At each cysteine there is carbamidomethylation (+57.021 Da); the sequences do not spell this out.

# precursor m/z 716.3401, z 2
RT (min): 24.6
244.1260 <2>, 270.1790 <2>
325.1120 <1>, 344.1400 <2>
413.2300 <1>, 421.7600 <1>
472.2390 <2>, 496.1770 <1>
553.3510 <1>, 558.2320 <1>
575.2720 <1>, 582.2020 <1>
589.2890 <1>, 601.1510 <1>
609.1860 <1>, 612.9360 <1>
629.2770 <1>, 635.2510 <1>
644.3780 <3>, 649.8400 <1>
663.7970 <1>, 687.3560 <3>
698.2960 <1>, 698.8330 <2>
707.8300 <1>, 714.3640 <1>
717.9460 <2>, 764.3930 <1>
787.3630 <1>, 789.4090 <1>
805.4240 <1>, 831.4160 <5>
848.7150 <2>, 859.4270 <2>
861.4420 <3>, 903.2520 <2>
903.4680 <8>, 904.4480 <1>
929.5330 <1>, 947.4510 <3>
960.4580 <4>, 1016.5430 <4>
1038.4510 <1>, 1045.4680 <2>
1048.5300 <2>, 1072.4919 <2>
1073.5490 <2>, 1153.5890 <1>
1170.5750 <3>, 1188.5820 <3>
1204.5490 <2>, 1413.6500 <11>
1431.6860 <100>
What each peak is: [(589.29, "y5"), (831.42, "y7 +IE"), (960.46, "y8 +E"), (1073.55, "y9 +L"), (1188.58, "y10 +D"), (244.13, "b2 +DK"), (472.24, "b4 +DL"), (714.36, "b6 +EI"), (1170.58, "y10-H2O"), (649.84, "y11-H2O++"), (707.83, "p-NH3++"), (1431.69, "p")]
Putative IDs:
- DKDLEIEDDLAR, 0.90
Mods: none
Molecular formula: C59H98N16O25
Precursor error: -16.2 ppm
Backbone bonds with an ion: 6 of 11
Organism: Periconia digitata
Residues the ladder does not order: D1-K2, D8-R12

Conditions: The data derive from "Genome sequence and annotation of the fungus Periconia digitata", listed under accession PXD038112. The sample originates from Periconia digitata. Sample conditions: strain: Y3 (CNCM I-4278); material: mycelium. The peptides come from proteins digested with trypsin. For these measurements the instrument was timsTOF Pro.